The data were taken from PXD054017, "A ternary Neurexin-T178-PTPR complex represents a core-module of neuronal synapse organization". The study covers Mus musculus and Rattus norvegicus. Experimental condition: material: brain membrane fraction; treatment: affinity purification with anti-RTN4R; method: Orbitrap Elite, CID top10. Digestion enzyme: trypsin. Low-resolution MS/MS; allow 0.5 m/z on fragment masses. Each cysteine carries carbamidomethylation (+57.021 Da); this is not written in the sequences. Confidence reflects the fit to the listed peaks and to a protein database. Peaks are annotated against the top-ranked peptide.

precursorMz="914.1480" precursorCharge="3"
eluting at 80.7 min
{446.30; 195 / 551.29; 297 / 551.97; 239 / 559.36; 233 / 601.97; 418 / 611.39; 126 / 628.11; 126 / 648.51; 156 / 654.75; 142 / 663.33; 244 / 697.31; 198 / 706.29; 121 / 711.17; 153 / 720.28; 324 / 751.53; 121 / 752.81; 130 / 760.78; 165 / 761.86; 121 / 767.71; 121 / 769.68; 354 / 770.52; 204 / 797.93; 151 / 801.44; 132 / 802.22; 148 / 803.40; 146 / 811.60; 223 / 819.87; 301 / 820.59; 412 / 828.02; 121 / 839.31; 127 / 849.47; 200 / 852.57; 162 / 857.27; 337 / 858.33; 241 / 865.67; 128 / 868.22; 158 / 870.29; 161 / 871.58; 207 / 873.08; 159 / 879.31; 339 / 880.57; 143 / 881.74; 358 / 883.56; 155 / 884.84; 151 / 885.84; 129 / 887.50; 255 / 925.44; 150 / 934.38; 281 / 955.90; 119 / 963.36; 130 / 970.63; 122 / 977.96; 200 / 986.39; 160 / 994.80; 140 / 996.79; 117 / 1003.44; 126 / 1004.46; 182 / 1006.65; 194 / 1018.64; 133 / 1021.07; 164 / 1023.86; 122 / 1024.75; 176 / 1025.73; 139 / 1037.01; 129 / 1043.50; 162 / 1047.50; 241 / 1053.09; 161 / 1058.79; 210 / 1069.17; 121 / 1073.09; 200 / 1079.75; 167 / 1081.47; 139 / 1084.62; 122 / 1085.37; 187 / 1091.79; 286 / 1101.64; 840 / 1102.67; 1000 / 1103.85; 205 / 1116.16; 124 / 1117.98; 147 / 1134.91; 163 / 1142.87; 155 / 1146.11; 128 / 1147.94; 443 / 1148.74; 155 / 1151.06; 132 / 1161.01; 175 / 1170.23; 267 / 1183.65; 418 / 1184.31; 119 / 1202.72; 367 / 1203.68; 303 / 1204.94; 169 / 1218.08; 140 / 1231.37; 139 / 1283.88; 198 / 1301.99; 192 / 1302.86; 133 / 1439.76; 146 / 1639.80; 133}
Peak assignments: no ion series assigned
Call: none found